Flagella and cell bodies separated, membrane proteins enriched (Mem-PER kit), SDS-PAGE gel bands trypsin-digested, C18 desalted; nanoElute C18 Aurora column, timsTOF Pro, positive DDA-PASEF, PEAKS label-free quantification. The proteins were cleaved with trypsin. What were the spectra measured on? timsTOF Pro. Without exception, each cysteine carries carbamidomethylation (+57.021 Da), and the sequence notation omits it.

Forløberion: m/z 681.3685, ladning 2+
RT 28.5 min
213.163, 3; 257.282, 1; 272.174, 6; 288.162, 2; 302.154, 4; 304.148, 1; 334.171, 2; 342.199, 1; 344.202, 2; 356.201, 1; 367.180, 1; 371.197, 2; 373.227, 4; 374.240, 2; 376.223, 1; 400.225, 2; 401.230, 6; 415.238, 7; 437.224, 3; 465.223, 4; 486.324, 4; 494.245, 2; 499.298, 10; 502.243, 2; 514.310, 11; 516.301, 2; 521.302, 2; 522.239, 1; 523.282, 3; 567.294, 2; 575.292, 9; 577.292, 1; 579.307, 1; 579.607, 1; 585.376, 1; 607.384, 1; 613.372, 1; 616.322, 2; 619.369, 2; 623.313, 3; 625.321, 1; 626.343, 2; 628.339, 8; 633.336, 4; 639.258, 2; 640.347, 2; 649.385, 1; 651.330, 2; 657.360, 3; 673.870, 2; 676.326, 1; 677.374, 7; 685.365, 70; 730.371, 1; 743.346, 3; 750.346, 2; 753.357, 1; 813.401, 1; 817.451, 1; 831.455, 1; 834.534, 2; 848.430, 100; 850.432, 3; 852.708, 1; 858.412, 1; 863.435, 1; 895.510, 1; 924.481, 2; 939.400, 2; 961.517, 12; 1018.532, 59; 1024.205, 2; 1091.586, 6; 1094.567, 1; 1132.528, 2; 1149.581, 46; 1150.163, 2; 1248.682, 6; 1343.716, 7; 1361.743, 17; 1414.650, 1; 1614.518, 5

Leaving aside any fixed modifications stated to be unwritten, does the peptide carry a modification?
No, nothing to report.

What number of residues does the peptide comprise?
12 residues.

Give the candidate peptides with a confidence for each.
IVMGLYGEVQPR
Match confidence: 99%

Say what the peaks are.
y(7) = 848.430, y(6) = 685.365, y(9) = 1018.532, y(10) = 1149.581, y(8) = 961.517, b(5) = 514.310, y(4) = 499.298, y(10)²⁺ = 575.292, y(5) = 628.339, b(6) = 677.374, y(2) = 272.174, MGL internal = 302.154, b(2) = 213.163, y(10)-NH3 = 1132.528, y(3) = 400.225, b(3) = 344.202, y(11)-NH3²⁺ = 616.322, b(8) = 863.435